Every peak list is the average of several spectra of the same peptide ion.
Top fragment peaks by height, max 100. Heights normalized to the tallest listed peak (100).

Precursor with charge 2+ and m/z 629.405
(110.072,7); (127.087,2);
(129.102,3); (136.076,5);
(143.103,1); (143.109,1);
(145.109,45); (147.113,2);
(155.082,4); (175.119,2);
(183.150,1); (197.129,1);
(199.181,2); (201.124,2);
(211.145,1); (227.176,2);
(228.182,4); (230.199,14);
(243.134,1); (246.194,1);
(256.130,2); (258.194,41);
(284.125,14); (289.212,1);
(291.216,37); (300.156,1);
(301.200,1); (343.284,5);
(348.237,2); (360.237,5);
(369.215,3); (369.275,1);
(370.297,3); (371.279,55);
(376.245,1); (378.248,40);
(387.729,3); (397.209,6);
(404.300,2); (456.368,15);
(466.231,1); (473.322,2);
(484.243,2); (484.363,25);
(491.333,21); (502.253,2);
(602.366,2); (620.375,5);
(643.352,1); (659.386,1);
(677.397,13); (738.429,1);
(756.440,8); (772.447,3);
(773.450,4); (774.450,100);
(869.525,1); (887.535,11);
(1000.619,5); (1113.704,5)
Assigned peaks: 127.087 int(PG-CO), 145.109 intact tag, 155.082 int(PG), 183.150 int(LP-CO), 199.181 int(LL-CO), 201.124 int(LS), 211.145 int(LP), 227.176 int(LL), 230.199 a1+, 243.134 int(EL), 258.194 b1+, 284.125 int(PGE), 291.216 y1+, 300.156 int(GEL), 343.284 a2+, 360.237 y2-H2O+, 371.279 b2+, 378.248 y2+, 387.729 y6++, 397.209 int(LPGE), 456.368 a3+, 473.322 y3-H2O+, 484.243 int(PGELS), 484.363 b3+, 491.333 y3+, 602.366 y4-H2O+, 620.375 y4+, 659.386 y5-H2O+, 677.397 y5+, 756.440 y6-H2O+, 774.450 y6+, 869.525 y7-H2O+, 887.535 y7+, 1000.619 y8+
Candidate: (itraq4)-LLLPGELSK(itraq4), probability 99%
Modifications: an iTRAQ 4-plex tag on the N-terminus and an iTRAQ 4-plex tag on K9
Calculated monoisotopic mass: 1256.7948 Da
Intensity explained: 89%

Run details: The sample under study is from Plasmodium falciparum. Fragmented by HCD.